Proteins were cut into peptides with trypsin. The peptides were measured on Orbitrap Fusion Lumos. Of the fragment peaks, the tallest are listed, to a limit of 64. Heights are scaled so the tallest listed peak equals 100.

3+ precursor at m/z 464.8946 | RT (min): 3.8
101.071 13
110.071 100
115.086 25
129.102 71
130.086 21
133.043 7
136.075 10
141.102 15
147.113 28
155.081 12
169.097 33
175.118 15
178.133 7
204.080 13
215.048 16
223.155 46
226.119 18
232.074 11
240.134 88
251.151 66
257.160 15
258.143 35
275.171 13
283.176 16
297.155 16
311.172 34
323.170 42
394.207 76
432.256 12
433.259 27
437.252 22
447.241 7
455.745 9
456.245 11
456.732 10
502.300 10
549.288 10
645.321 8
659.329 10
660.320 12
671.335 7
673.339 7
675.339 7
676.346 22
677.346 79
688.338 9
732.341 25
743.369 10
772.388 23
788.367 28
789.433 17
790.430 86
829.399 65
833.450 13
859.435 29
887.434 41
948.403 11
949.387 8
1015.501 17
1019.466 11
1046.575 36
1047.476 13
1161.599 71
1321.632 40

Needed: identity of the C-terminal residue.
Lysine (K)

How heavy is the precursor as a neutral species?
1391.662 Da, the result of (m/z minus 1.00728) times 3.

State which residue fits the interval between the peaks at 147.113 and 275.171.
Gap: 128.058 | Match: glutamine (Q) | Residue mass: 128.059

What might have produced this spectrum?
AC[Carbamidomethyl]DGRPYAGAVQK
How sure: near certain
Other possibilities: none found

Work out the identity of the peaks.
147.113	y1
275.171	y2
502.300	y5
833.450	y8
1046.575	y10
1161.599	y11
1321.632	y12
232.074	b2
948.403	b9
129.102	y1-H2O
130.086	y1-NH3
257.160	y2-H2O
258.143	y2-NH3
204.080	a2
101.071	immonium Q
133.043	immonium C(cam)
136.075	immonium Y

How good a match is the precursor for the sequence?
Calc. m/z 464.8945, error +0.3 ppm.

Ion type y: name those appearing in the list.
y1, y2, y5, y8, y10, y11 and y12.

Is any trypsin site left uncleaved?
No missed sites.